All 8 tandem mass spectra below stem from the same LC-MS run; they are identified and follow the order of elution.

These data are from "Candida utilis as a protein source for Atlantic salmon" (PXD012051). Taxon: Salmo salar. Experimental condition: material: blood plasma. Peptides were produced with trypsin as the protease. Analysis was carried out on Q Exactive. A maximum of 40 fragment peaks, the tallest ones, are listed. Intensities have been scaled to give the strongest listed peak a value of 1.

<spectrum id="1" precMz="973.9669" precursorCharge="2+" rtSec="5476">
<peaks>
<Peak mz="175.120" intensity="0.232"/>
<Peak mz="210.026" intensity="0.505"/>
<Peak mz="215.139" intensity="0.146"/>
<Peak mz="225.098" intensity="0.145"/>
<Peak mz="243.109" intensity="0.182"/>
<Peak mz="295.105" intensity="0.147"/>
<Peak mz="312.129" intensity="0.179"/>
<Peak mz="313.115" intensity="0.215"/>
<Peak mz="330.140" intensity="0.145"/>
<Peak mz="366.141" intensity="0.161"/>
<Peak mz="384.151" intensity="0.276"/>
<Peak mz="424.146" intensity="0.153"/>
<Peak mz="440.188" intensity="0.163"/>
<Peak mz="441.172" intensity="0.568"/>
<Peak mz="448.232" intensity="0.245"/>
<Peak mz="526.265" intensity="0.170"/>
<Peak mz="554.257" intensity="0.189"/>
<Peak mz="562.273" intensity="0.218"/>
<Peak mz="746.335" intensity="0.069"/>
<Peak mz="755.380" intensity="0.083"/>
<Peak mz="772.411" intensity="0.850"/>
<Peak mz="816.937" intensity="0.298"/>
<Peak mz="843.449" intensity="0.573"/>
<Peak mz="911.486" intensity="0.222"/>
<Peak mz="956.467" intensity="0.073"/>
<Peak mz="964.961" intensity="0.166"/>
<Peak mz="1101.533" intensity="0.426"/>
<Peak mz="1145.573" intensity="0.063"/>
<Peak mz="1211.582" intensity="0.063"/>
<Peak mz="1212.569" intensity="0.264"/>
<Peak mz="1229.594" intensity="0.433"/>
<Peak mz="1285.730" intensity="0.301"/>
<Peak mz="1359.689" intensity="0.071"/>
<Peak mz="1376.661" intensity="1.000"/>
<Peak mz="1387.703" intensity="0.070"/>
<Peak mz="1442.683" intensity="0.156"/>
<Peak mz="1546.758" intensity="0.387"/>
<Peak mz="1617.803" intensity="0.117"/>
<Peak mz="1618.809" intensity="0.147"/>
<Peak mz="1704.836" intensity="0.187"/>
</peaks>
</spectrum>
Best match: QNSAGIFQEEAPINSWR (confident)
Share of listed intensity explained: 74%; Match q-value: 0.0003; Source protein: Complement C3 (LOC106569365, A0A1S3LZ12); Species: Salmo salar
Marked peaks: 175.120 y1; 448.232 y3; 562.273 y4; 772.411 y6; 843.449 y7; 1101.533 y9; 1229.594 y10; 1376.661 y11; 1546.758 y13; 1617.803 y14; 1704.836 y15; 243.109 b2; 330.140 b3; 755.380 y6-NH3; 1211.582 y10-H2O; 1212.569 y10-NH3; 225.098 b2-H2O; 312.129 b3-H2O; 313.115 b3-NH3; 384.151 b4-NH3; 440.188 b5-H2O; 441.172 b5-NH3; 554.257 b6-NH3; 964.961 precursor-H2O++; 1618.809 y14 isotope

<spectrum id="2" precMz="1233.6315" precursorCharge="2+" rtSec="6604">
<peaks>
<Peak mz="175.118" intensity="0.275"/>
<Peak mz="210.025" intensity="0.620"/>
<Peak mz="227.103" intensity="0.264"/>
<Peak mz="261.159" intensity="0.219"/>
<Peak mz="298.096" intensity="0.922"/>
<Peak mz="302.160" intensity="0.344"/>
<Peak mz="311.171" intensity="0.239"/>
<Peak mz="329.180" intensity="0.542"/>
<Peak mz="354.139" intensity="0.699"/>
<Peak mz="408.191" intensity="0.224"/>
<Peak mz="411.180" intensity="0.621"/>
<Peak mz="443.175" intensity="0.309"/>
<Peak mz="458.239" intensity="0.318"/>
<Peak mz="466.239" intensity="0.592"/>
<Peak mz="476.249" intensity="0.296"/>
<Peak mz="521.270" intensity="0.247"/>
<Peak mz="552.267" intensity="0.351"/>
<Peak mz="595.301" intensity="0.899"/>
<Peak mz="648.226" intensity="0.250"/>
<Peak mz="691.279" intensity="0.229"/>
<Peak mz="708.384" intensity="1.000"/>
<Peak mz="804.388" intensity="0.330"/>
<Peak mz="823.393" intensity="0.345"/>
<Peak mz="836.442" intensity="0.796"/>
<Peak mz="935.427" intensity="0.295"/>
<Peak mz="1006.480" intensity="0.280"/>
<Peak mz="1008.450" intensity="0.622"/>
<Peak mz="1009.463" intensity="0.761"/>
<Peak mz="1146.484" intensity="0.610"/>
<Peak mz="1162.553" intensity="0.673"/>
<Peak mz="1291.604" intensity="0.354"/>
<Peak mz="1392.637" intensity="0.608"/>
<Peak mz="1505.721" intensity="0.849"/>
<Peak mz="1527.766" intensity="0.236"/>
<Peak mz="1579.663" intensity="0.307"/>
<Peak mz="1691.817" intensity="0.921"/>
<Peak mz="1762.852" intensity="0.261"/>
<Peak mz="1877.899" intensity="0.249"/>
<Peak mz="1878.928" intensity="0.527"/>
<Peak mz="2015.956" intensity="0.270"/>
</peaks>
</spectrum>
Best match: QSIFISVSVLTEGGGEMVEAEKR (fairly confident)
Share of listed intensity explained: 28%; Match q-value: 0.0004
Marked peaks: 175.118 y1; 1162.553 y11; 1291.604 y12; 1392.637 y13; 1505.721 y14; 1691.817 y16; 1877.899 y18; 329.180 b3; 476.249 b4; 311.171 b3-H2O; 458.239 b4-H2O

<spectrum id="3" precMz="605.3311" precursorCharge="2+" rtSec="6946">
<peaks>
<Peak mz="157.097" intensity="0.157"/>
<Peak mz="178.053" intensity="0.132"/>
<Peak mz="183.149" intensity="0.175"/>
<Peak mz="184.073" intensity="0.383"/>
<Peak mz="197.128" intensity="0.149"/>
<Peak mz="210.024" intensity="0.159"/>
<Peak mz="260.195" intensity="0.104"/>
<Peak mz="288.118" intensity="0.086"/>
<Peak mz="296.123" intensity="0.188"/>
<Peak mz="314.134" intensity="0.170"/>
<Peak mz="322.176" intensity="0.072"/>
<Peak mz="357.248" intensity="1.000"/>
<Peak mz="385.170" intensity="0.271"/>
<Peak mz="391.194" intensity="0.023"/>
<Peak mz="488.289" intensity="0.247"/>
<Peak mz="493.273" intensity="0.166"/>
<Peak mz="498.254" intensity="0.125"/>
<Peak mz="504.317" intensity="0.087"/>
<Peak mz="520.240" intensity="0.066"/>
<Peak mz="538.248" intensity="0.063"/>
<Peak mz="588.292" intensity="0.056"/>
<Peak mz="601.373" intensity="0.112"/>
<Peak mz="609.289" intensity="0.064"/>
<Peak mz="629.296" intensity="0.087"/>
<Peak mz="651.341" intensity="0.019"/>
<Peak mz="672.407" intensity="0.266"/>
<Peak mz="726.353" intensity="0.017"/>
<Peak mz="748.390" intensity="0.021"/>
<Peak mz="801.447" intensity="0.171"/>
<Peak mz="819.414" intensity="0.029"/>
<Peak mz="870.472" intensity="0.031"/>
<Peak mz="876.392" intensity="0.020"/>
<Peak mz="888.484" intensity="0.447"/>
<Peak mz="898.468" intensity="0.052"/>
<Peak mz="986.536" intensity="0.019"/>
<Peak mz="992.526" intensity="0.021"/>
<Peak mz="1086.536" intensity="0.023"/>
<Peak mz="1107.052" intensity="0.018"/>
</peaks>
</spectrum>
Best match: [-17.0265]-QLPSEALMPLK (confident)
Share of listed intensity explained: 74%; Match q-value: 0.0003
Marked peaks: 260.195 y2; 357.248 y3; 488.289 y4; 601.373 y5; 672.407 y6; 801.447 y7; 888.484 y8; 493.273 y9++; 322.176 b3; 538.248 b5; 609.289 b6; 870.472 y8-H2O; 391.194 b4-H2O; 520.240 b5-H2O; 197.128 a2; 288.118 int(SEA); 296.123 int(PSE-H2O); 314.134 int(PSE); 385.170 int(PSEA); 498.254 int(PSEAL); 629.296 int(PSEALM)

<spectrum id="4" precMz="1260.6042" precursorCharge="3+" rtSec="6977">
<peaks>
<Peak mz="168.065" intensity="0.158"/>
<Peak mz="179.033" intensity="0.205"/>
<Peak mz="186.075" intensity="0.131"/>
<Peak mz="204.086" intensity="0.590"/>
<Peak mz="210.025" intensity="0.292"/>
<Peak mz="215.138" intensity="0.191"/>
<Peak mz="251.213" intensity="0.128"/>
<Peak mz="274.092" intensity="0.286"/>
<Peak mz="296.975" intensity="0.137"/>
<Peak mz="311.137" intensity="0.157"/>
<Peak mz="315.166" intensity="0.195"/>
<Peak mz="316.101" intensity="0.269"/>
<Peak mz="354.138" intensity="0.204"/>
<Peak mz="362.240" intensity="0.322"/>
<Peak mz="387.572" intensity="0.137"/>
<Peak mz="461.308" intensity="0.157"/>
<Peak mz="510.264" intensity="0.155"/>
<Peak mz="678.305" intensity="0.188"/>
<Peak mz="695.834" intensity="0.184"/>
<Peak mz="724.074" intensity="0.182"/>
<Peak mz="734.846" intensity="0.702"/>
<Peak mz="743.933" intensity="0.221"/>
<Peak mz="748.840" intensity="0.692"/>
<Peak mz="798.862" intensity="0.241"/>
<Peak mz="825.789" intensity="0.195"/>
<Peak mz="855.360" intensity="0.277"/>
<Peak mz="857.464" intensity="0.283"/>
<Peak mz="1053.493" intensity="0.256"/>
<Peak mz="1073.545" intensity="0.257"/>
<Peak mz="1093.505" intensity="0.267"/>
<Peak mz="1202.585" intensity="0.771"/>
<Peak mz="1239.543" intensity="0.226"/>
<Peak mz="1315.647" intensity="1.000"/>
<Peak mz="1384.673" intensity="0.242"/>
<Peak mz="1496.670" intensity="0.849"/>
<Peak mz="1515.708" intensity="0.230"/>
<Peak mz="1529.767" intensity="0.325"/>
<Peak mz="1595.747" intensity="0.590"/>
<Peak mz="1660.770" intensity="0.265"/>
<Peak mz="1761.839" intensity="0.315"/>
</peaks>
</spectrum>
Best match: LSNVNQMEHGETGVVFYLTMDVLETDC[+57.0215]HVVSKK (fairly confident)
Share of listed intensity explained: 54%; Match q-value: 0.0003; Source protein: Fetuin B (fetub, A0A1S3KK24); Species: Salmo salar
Marked peaks: 362.240 y3; 461.308 y4; 857.464 y7; 1073.545 y9; 1202.585 y10; 1315.647 y11; 1529.767 y13; 1761.839 y15; 315.166 b3; 1053.493 b9; 1239.543 b11; 1496.670 b14; 748.840 b14++; 1595.747 b15; 510.264 b5-H2O; 215.138 int(LT); 311.137 int(FY)

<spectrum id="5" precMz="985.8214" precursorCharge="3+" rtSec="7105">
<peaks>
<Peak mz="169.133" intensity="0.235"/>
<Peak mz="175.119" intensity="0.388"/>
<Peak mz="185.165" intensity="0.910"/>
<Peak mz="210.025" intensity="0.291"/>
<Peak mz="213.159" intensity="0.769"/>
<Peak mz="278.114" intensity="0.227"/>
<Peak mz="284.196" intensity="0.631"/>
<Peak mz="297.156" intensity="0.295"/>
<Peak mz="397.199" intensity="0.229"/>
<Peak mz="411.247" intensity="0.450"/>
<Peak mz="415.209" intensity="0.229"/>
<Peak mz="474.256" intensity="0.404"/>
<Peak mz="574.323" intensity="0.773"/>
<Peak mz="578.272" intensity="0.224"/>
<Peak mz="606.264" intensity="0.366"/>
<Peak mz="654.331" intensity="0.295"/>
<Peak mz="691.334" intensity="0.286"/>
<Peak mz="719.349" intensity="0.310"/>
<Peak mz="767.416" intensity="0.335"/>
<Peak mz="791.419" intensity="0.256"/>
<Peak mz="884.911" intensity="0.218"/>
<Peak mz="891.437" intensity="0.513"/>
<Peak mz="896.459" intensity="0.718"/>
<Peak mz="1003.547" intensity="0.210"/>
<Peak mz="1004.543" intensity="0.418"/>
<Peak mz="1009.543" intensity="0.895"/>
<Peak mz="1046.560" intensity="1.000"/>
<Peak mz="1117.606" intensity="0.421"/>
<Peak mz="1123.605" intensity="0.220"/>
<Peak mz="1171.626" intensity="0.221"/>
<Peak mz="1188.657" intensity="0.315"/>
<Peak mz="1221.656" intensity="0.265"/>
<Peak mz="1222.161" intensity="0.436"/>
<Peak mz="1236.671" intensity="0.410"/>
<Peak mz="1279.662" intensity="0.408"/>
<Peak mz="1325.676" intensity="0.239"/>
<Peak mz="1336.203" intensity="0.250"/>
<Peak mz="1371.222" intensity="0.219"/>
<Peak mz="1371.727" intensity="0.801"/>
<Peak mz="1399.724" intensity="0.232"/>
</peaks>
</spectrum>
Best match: FGTHYLSEGTLGGYFHALLSIDQETAK (fairly confident)
Share of listed intensity explained: 20%; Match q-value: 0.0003; Source protein: Complement component C7 (CO7, B5X0R1); Species: Salmo salar
Marked peaks: 691.334 y6; 891.437 y8; 1004.543 y9; 1117.606 y10; 1188.657 y11; 1325.676 y24++; 606.264 b5; 719.349 b6; 1171.626 y11-NH3; 578.272 a5
Probably co-isolated: VIALDTSFRPVNQLYNIIELQDVHR [z=3] - 175.119 y1; 213.159 b2; 284.196 b3; 411.247 y3; 654.331 y5; 767.416 y6; 896.459 y7; 1009.543 y8; 1236.671 y10

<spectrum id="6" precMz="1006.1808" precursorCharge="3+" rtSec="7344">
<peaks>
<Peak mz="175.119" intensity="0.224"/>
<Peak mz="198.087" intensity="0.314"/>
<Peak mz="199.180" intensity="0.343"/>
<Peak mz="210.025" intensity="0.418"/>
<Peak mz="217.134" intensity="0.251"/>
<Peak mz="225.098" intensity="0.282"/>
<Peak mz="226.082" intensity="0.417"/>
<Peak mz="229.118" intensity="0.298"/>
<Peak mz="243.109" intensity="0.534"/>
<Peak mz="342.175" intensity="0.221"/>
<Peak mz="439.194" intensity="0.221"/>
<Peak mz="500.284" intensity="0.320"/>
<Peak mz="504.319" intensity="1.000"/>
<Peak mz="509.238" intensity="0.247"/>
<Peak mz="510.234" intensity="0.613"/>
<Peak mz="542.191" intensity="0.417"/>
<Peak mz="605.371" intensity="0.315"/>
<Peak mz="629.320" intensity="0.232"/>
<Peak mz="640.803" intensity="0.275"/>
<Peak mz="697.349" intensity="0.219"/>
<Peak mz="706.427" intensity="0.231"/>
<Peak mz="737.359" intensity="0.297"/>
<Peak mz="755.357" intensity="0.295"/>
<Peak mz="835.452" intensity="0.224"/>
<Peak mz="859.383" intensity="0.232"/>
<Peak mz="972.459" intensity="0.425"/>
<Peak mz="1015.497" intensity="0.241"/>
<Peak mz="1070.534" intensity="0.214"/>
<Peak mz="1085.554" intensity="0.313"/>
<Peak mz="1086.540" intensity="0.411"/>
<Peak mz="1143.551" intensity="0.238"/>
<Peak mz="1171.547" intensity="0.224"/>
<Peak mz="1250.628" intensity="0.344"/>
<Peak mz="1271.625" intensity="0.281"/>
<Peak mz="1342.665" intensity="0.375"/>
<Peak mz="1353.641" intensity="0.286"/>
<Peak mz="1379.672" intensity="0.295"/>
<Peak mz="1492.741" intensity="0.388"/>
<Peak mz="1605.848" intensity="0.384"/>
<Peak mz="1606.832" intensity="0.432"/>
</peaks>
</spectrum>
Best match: QNVNAEASIFSHIIIEANTETETPFIK (fairly confident)
Share of listed intensity explained: 47%; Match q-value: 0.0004; Source protein: Apolipoprotein B-100 (LOC106571178, A0A1S3M854); Species: Salmo salar
Marked peaks: 504.319 y4; 605.371 y5; 835.452 y7; 1250.628 y11; 1379.672 y12; 1492.741 y13; 1605.848 y14; 243.109 b2; 342.175 b3; 225.098 b2-H2O; 226.082 b2-NH3; 439.194 b4-NH3; 509.238 b5-H2O; 510.234 b5-NH3; 1143.551 b11-H2O; 640.803 b12-H2O++; 697.349 b13-H2O++

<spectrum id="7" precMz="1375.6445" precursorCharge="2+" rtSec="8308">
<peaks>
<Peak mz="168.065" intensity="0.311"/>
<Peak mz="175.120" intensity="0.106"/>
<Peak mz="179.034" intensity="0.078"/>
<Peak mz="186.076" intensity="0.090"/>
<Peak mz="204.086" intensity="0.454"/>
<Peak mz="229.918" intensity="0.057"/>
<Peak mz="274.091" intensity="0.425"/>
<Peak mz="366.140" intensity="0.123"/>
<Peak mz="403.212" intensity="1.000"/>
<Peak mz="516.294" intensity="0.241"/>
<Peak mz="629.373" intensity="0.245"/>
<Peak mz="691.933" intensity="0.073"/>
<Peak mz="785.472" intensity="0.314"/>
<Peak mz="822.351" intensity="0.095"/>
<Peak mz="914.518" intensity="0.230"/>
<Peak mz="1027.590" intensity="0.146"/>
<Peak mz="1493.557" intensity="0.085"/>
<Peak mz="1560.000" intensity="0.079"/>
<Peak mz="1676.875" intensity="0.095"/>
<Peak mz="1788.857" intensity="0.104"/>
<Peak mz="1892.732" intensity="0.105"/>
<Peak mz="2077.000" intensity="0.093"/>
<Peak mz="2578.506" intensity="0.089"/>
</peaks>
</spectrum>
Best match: DYGGPLAC[+57.0215]QNSDC[+57.0215]WVLEGVIIPMR (fairly confident)
Share of listed intensity explained: 53%; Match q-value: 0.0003
Marked peaks: 175.120 y1; 403.212 y3; 516.294 y4; 629.373 y5; 785.472 y7; 914.518 y8; 1027.590 y9; 1788.857 y15; 2077.000 y17

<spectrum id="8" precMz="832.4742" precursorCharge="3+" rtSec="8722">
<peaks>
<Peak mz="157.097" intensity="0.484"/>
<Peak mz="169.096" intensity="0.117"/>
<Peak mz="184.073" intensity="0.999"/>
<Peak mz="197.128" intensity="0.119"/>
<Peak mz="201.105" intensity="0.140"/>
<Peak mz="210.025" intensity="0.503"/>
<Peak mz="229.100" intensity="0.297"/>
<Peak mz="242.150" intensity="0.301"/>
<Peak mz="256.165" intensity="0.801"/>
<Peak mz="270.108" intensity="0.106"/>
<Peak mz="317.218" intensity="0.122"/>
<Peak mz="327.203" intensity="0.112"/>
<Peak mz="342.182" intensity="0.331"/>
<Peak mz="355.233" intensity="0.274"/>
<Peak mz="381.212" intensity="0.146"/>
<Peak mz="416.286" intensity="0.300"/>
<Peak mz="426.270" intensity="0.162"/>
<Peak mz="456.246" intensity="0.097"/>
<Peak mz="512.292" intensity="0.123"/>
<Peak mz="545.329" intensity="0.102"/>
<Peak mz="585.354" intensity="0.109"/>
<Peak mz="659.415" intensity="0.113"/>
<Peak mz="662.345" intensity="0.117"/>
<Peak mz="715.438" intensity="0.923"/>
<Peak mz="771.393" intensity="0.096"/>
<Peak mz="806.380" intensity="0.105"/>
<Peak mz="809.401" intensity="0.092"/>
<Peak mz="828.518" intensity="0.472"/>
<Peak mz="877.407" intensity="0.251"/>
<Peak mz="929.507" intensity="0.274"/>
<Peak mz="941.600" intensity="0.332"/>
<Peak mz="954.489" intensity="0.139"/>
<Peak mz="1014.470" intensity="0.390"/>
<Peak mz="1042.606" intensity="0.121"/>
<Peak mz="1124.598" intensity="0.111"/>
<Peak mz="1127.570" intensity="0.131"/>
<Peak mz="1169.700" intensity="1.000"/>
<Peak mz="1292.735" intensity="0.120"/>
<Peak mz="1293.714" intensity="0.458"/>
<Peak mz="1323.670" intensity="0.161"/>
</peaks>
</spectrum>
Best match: GVVLTQDGTTVAIAPMLLGIEVGLK (fairly confident)
Share of listed intensity explained: 55%; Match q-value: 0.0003; Source protein: N-acetylmuramoyl-L-alanine amidase (LOC106564993, A0A1S3L7S4); Species: Salmo salar
Marked peaks: 317.218 y3; 416.286 y4; 545.329 y5; 715.438 y7; 828.518 y8; 941.600 y9; 1169.700 y11; 585.354 y11++; 157.097 b2; 256.165 b3; 954.489 b10-H2O; 1124.598 b12-H2O; 169.096 int(AP); 201.105 int(PM-CO); 229.100 int(PM); 342.182 int(PML); 355.233 int(VAIA); 512.292 int(PMLLG)